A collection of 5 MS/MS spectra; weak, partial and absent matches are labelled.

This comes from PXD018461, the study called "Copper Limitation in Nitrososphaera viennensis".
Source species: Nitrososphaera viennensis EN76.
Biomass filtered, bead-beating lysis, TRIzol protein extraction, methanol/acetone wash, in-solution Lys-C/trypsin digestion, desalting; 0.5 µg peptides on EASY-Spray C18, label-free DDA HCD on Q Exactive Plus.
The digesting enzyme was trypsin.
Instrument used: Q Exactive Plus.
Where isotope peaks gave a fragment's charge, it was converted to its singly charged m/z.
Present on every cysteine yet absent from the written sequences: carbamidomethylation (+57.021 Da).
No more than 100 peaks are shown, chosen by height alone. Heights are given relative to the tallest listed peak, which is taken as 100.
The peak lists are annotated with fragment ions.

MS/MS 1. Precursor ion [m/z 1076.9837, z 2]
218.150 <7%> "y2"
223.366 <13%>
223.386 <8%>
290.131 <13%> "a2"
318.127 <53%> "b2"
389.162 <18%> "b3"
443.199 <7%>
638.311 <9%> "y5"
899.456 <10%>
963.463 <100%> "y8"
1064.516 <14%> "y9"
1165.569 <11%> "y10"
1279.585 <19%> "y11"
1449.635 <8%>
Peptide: MWAGQNWNTTPDIM[+15.9949]CLAK
ID confidence: probable
Modified residues: oxidation on M14
Explained intensity: 84%

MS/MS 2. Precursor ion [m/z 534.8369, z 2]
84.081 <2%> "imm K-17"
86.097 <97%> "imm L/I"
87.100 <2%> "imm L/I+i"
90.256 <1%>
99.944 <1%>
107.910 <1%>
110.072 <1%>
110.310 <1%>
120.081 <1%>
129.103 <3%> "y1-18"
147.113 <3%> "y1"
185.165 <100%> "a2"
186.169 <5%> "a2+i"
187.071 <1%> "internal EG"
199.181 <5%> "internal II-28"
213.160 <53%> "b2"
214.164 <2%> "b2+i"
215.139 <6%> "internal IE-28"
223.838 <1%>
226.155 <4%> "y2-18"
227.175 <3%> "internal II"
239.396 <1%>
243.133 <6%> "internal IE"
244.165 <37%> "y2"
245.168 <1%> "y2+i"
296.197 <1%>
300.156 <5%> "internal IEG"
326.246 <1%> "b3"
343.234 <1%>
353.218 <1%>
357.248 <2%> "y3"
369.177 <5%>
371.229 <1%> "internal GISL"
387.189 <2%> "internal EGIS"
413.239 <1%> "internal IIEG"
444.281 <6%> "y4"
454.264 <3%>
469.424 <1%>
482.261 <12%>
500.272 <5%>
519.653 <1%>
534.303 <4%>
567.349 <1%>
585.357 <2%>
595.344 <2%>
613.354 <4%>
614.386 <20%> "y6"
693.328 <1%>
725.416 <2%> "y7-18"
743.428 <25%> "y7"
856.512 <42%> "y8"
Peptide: VIIEGISLPK
ID confidence: secure
Modified residues: none
Explained intensity: 90%

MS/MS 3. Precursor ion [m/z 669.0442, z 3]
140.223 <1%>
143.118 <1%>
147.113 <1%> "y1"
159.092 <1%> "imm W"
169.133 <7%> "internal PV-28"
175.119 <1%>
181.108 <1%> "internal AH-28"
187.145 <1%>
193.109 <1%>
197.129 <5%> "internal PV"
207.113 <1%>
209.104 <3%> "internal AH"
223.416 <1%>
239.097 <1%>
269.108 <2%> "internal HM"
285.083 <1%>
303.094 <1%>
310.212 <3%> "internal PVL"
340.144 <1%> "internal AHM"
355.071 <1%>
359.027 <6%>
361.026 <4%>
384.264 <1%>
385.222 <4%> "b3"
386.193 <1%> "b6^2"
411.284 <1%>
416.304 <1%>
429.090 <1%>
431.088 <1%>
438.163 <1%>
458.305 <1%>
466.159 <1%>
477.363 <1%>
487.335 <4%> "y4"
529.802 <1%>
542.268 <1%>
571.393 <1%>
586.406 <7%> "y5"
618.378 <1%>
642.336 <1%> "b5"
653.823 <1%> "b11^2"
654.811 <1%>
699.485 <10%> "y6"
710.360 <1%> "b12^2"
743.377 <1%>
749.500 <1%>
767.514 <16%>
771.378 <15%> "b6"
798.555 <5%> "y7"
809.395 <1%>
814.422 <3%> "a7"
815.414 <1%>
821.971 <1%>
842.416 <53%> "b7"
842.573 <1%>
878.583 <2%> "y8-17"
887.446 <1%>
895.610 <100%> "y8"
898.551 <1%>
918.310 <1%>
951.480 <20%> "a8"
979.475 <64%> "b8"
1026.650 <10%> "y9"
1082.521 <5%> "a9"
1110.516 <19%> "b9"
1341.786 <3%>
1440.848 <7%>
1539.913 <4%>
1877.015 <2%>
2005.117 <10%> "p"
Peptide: RIDWAEAHMPVLVALRK
ID confidence: secure
Modified residues: none
Explained intensity: 85%

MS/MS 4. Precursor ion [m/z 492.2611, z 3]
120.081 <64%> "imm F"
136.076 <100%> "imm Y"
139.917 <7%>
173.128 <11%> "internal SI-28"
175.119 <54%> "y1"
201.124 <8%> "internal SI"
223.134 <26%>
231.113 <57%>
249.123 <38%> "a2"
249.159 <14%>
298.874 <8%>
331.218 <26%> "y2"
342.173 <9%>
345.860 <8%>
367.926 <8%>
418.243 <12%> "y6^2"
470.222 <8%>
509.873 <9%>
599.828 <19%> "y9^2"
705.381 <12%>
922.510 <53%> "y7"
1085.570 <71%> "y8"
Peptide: EFLYSILYDRR
ID confidence: secure
Modified residues: none
Explained intensity: 73%

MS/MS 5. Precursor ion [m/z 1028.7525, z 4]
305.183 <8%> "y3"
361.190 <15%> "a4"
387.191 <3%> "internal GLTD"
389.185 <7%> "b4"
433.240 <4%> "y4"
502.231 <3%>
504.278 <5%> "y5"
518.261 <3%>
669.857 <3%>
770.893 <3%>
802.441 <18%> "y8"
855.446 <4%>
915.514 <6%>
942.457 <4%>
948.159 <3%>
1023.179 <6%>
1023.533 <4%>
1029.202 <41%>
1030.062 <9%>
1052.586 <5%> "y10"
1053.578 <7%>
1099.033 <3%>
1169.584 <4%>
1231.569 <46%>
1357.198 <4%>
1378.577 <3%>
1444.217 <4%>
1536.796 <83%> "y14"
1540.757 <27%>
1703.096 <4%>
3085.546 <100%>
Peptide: AM[+15.9949]GLTDEDLNRPIIGVSTTCNEATPCNIHLGQLAQSAK
ID confidence: uncertain